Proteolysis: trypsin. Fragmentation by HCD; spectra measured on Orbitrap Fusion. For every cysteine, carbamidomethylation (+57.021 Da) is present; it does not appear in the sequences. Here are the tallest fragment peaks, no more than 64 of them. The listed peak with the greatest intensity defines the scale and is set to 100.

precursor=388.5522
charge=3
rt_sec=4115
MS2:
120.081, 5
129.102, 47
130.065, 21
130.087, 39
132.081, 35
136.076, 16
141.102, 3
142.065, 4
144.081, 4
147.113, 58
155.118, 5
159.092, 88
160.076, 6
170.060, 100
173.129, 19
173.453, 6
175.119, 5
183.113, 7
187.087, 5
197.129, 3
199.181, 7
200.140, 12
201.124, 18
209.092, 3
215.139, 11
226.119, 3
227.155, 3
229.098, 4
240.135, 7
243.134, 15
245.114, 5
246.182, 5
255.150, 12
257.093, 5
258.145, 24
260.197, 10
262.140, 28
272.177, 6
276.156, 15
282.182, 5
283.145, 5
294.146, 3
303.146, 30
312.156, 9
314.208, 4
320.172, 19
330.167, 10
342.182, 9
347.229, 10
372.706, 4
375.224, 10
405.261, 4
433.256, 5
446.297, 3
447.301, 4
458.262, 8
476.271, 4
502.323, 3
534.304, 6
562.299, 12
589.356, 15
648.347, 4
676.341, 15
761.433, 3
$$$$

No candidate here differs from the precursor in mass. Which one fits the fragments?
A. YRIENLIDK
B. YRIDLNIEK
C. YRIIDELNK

Answer: A, YRIENLIDK.

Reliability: very strong, 99%
Assigned peaks: 147.11 is y1+; 262.14 is y2+; 375.22 is y3+; 320.17 is b2+; 433.26 is b3+; 562.30 is b4+; 676.34 is b5+; 129.10 is y1-H2O+; 130.09 is y1-NH3+; 245.11 is y2-NH3+; 303.15 is b2-NH3+; 405.26 is a3+; 534.30 is a4+; 648.35 is a5+; 136.08 is imm. Y